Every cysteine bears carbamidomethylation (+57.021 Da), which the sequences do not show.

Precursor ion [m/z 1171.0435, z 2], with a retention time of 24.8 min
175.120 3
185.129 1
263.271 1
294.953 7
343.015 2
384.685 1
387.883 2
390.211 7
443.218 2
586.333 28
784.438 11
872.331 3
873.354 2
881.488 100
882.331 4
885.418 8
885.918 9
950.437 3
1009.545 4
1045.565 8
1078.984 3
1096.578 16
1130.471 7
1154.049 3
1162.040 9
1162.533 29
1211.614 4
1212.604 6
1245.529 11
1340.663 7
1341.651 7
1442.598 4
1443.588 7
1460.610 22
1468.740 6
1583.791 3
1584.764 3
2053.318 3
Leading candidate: LAEEEGEDKEDSQPPTPVSQR
Estimated confidence: near certain
PTMs: none | Intensity explained: 86% | Protein: Zinc finger protein ubi-d4 (DPF2, Q92785) | Observed mass: 2340.072 Da | Residues the ladder does not order: L1-A2, G6-E7, P15-T16, P17-V18, S19-Q20
Peak assignments:
y(8)	881.488
parent-17^2	1162.533
y(5)	586.333
b(13)	1460.610
y(10)	1096.578
b(11)	1245.529
y(7)	784.438
y(16)^2 isotope	885.918
parent-18^2	1162.040
y(16)^2	885.418
y(3)	390.211
b(10)	1130.471
b(13)-17	1443.588
y(12)	1340.663
y(13)	1468.740
y(9)	1009.545
b(13)-18	1442.598
y(11)	1211.614
y(14)	1583.791
y(19)^2	1078.984
y(1)	175.120
b(8)	873.354
b(4)	443.218
b(2)	185.129

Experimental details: The sample analysed here came from Homo sapiens. The spectra were recorded with HCD fragmentation.